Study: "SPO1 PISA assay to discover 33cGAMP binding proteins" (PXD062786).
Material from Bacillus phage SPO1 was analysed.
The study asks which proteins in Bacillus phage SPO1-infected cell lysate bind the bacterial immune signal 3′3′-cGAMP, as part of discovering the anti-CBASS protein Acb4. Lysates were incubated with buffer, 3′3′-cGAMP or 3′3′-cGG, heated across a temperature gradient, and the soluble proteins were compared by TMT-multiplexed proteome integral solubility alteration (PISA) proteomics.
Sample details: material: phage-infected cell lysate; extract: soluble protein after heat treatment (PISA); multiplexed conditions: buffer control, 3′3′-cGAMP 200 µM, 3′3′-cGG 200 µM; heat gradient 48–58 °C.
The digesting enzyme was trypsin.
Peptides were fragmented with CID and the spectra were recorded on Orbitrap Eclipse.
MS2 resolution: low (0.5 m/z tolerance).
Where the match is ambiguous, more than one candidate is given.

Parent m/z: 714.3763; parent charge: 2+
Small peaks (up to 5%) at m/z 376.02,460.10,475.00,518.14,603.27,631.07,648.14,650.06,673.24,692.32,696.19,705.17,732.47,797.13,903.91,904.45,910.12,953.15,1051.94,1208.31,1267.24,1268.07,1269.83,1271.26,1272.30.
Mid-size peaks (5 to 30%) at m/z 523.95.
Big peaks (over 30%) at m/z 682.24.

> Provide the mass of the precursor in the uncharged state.
1426.738 Da, i.e. (m/z − 1.00728) × 2.

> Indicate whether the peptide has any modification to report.
Yes. Modification entry: a TMTpro tag on the N-terminus and oxidation on M9.

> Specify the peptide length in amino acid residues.
Peptide length = 11 residues.

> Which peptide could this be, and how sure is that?
(+304.21)-AVGVTGDTM(+15.99)TR (very strong, 99%)

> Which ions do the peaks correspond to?
376.02 [b1]; 523.95 [y4]; 696.19 [y6]; 705.17 [p-H2O^2]; 732.47 [b5]; 904.45 [b7]; 953.15 [y9]

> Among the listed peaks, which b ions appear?
b1, b5 and b7.

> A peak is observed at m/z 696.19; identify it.
m/z 696.19 is due to y6, that is, the last 6 residues (GDTMTR), charge 1+.